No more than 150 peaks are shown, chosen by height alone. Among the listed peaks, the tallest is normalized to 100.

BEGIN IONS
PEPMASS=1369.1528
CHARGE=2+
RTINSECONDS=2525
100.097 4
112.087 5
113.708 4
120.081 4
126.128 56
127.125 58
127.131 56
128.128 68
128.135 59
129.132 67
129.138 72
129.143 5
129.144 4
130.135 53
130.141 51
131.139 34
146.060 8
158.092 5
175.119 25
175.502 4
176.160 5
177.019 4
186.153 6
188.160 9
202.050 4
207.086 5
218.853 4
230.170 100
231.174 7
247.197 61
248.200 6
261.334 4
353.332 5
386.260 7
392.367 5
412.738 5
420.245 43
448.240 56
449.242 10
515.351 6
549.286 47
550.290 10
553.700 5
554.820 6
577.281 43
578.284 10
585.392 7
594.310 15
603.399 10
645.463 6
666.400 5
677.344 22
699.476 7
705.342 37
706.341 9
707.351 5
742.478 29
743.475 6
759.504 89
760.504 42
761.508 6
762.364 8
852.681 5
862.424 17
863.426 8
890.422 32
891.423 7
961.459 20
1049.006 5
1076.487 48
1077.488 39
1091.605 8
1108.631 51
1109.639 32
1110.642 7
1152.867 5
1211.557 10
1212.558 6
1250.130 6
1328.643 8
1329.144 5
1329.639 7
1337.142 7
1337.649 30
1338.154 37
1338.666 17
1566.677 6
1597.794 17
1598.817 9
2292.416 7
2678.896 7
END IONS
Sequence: (tmt)-W(diox)EQGQADYM(ox)GADSFDNIK(tmt)R
Estimated probability: 90%
Chemical formula: C112[13C]8H179N29[15N]2O40S; Calculated mass: 2736.2855 Da; Error: +2.0 ppm; Backbone bonds with an ion: 11 of 18; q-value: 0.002; Protein: Glycogenin-1 (Gyg1, Q9R062); Protein positions: 308-326; Precursor neutral mass: 2736.291 Da
Ions assigned:
* 112.087 = R-NH3 immonium
* 120.081 = F immonium
* 126.128 = tag reporter
* 127.125 = tag reporter
* 127.131 = tag reporter
* 128.128 = tag reporter
* 128.135 = tag reporter
* 129.132 = tag reporter
* 129.138 = tag reporter
* 129.143 = tag reporter
* 129.144 = tag reporter
* 130.135 = tag reporter
* 130.141 = tag reporter
* 131.139 = tag reporter
* 158.092 = y1-NH3
* 175.119 = y1
* 230.170 = cleaved tag
* 231.174 = cleaved tag+i
* 420.245 = a1
* 448.240 = b1
* 449.242 = b1+i
* 515.351 = y2-NH3
* 549.286 = a2
* 550.290 = a2+i
* 577.281 = b2
* 578.284 = b2+i
* 585.392 = internal NIK(tmt)
* 645.463 = y3
* 677.344 = a3
* 705.342 = b3
* 706.341 = b3+i
* 707.351 = b3+2i
* 742.478 = y4-NH3
* 759.504 = y4
* 760.504 = y4+i
* 761.508 = y4+2i
* 762.364 = b4
* 862.424 = a5
* 863.426 = a5+i
* 890.422 = b5
* 891.423 = b5+i
* 961.459 = b6
* 1076.487 = b7
* 1077.488 = b7+i
* 1091.605 = y7-NH3
* 1108.631 = y7
* 1109.639 = y7+i
* 1110.642 = y7+2i

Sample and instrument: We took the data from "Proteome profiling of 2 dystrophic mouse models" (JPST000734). Organism(s): Mus musculus. Conditions of this sample: strain: C57BL/6 background; material: tibialis anterior muscle; health: mixed: healthy and Duchenne muscular dystrophy models; time: 16 weeks of age; multiplexed genotypes: wild type, mdx, mdx52 (3 mice each); fraction: IEF fraction 28. The proteins were cleaved with trypsin. Which instrument and fragmentation? Q Exactive and HCD.